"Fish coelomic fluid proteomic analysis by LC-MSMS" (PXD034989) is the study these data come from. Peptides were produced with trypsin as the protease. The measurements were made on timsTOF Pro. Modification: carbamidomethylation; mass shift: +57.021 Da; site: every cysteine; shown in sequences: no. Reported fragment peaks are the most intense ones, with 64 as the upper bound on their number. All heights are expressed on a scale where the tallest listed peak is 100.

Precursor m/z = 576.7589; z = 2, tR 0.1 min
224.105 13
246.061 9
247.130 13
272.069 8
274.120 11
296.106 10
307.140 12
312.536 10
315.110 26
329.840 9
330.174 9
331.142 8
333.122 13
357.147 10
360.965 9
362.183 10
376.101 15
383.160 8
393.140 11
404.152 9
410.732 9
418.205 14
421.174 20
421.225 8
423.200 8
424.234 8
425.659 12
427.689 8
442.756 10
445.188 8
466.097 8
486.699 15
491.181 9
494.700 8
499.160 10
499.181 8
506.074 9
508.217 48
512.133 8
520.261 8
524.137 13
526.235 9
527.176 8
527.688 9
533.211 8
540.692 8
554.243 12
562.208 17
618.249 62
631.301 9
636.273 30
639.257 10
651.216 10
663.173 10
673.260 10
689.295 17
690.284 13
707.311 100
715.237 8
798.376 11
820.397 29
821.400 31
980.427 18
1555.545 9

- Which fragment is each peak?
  {"307.140": "y2", "315.110": "b3-H2O", "333.122": "b3", "508.217": "y4", "636.273": "y5", "689.295": "y6-H2O", "690.284": "y6-NH3", "707.311": "y6", "820.397": "y7", "980.427": "y8"}

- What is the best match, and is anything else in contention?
  ATCLAQSNCK (0.99)

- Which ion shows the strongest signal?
  What appears at m/z 707.311 is y6, namely the last 6 residues (AQSNCK), charge 1+.

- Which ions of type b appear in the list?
  b3.

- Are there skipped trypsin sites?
  It has none.

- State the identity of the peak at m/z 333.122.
  Peak m/z 333.122 -> b3: the first 3 residues (ATC), charge 1+.